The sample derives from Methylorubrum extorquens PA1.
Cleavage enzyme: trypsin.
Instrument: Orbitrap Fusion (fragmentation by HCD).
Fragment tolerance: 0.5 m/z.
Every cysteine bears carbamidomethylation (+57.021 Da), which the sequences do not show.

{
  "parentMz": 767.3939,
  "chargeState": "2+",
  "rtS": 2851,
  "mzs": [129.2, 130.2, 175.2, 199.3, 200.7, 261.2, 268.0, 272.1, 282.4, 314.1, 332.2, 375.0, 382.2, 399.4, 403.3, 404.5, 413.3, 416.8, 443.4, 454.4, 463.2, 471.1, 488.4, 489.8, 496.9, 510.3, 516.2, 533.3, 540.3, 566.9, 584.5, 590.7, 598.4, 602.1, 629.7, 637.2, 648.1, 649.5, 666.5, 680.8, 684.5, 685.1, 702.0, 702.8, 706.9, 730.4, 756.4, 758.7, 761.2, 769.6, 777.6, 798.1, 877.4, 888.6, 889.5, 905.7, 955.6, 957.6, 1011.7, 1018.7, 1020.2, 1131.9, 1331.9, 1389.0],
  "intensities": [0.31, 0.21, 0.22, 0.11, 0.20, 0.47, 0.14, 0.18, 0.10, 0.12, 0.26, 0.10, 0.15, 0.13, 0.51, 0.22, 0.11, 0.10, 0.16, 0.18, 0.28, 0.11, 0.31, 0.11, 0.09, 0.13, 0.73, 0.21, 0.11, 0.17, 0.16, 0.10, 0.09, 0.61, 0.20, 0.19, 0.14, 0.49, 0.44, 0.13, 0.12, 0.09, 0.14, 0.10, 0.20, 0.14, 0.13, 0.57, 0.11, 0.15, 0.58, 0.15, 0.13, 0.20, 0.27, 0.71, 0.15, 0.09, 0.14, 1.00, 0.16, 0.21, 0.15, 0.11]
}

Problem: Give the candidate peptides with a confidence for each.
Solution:
1. MAEALIQKADAMGGK (confidence 99%)

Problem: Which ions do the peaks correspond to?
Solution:
129.2 y(1)-18
175.2 a(2)
261.2 y(3)
332.2 b(3)
403.3 b(4)
463.2 y(5)
488.4 a(5)
516.2 b(5)
602.1 y(12)^2
649.5 y(7)
666.5 y(13)^2
702.0 y(14)^2
758.7 prec-18^2
777.6 y(8)
888.6 y(9)-17
905.7 y(9)
1018.7 y(10)
1131.9 y(11)
1331.9 y(13)

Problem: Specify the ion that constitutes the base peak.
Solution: The signal at m/z 1018.7 is annotated y(10): the last 10 residues (IQKADAMGGK), charge 1+.

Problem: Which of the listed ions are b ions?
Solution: b3, b4 and b5.

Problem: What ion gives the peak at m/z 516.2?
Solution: The ion observed at m/z 516.2 is b(5). It represents the first 5 residues (MAEAL), charge 1+.